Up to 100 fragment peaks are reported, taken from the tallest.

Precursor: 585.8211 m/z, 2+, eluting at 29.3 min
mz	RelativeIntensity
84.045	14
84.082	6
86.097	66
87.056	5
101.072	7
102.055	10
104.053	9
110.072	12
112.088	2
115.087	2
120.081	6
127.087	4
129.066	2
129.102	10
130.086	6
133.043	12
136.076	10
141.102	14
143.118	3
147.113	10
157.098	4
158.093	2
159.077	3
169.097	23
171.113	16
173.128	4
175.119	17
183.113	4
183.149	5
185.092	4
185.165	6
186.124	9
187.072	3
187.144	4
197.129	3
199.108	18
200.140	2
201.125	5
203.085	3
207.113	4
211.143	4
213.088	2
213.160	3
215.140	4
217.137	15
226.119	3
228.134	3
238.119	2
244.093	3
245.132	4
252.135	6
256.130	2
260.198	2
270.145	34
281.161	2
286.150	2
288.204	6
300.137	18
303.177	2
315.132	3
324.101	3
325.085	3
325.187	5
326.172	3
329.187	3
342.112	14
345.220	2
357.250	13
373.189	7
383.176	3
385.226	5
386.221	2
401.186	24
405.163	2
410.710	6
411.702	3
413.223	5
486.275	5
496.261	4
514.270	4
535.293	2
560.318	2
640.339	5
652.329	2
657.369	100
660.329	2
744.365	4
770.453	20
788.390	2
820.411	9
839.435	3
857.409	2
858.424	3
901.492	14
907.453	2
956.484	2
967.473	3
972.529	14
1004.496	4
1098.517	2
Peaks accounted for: 84.045 Q-17 immonium | 86.097 L/I immonium | 101.072 Q immonium | 104.053 M immonium | 112.088 R-17 immonium | 141.102 PA-28 internal | 158.093 y1-17 | 159.077 AS internal | 169.097 PA internal | 171.113 a2 | 175.119 y1 | 183.149 IP-28 internal | 199.108 b2 | 200.140 VQ-28 internal | 203.085 AM internal | 211.143 IP internal | 217.137 MI-28 internal | 228.134 VQ internal | 238.119 PAS-18 internal | 245.132 MI internal | 252.135 b3-18 | 256.130 PAS internal | 270.145 b3 | 286.150 y2-17 | 300.137 PAM internal | 303.177 y2 | 329.187 y6^2 | 373.189 a4 | 383.176 b4-18 | 401.186 b4 | 413.223 PAMI internal | 486.275 a5 | 496.261 b5-18 | 514.270 b5 | 535.293 y10^2 | 560.318 y5 | 640.339 y6-17 | 657.369 y6 | 770.453 y7 | 901.492 y8 | 972.529 y9
Ranked matches:
#1 TPAMIPASVQR (near certain)
Mass error: +4.2 ppm; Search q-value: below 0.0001; Stretches of unproven order: A7-V9

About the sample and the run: Enzyme used for proteolysis: trypsin. Fragmentation | HCD.